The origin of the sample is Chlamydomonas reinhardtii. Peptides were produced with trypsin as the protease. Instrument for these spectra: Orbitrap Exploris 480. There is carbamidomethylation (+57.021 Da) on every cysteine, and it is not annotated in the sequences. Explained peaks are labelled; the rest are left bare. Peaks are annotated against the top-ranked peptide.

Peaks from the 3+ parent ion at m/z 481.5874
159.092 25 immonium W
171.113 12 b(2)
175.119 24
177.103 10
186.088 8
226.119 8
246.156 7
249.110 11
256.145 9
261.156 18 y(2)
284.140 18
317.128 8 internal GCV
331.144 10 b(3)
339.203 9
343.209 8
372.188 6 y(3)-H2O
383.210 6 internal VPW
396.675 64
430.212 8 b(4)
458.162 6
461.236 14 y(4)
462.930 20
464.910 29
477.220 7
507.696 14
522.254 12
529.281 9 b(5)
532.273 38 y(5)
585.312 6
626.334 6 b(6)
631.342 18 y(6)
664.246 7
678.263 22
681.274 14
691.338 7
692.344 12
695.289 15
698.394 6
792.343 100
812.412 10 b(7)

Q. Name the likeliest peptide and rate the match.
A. LGCVVPWVAAENK (99%)